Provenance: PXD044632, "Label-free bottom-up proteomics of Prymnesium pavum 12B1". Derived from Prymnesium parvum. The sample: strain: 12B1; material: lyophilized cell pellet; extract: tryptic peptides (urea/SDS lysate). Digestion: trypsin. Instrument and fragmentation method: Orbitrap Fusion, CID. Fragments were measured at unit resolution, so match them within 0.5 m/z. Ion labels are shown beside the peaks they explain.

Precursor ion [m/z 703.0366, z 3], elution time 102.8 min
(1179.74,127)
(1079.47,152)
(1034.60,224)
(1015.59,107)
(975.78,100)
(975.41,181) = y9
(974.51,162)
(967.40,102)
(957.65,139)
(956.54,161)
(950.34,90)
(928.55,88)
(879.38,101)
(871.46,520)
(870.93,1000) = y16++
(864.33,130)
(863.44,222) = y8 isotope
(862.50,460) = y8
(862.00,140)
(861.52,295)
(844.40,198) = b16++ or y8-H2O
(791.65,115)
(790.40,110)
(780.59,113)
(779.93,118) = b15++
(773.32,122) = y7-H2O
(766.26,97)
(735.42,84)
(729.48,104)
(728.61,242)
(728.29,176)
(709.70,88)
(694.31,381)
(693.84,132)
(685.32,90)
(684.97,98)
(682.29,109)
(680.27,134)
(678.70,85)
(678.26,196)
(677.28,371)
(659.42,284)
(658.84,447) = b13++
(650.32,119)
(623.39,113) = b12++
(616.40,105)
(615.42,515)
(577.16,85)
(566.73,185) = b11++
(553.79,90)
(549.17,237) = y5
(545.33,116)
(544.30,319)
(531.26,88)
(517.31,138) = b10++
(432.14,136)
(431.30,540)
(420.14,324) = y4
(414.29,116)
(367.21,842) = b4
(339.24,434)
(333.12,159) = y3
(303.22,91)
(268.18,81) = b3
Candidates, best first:
1. GPLVPGQQQQVLAELESDAK - strong
Modified residues: none; Backbone bonds with an ion: 9 of 19; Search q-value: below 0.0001; Protein: CCR4-NOT transcription complex subunit 11 (AB1Y20_019460, A0AB34JSM8); Location: 255-274; Protein's organism: Prymnesium parvum; Precursor neutral mass: 2106.088 Da; Stretches of unproven order: G1-L3, P5-Q10, E14-L15, D18-K20